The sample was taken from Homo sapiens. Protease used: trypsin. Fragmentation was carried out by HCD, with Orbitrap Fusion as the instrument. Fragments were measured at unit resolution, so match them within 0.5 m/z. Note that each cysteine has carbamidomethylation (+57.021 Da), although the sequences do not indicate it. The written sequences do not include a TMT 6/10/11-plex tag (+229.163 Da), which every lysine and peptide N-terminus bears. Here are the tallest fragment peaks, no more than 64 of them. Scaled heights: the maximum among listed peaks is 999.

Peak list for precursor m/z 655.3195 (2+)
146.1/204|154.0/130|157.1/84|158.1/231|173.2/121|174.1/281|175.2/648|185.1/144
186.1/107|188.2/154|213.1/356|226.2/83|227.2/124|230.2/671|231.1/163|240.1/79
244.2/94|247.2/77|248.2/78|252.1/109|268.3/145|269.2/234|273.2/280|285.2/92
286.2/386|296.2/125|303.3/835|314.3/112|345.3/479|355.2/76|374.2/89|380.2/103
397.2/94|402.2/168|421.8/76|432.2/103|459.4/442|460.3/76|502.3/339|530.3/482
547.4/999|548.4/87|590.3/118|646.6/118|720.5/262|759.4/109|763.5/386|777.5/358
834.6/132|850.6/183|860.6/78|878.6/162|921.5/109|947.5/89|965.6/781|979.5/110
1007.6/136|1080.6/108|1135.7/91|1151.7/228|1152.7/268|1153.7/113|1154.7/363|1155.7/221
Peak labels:
y1 +R 175.2
y2 +Q 303.3
y3 +E 432.2
y5 +GT 590.3
y9 965.6
b1 +D 345.3
b2 +G 402.2
b3 +G 459.4
b4 +A 530.3
b5 +W(kyn) 720.5
b6 +G 777.5
b7 +T 878.6
b8 +E 1007.6
b9 +Q 1135.7
y2-H2O 285.2
y9-H2O 947.5
b6-H2O 759.4
b7-H2O 860.6
a4 502.3
a8 979.5
precursor-H2O^2 646.6
b3 iso1 460.3
Assignment: DGGAW(kyn)GTEQR (0.90)
Calculated monoisotopic mass: 1308.6261 Da; Error: -1.3 ppm; From protein: Galectin-1 (LGALS1, P09382); Protein positions: 65-74; Species: Homo sapiens; Neutral mass: 1308.624 Da; Order not shown by the fragments: none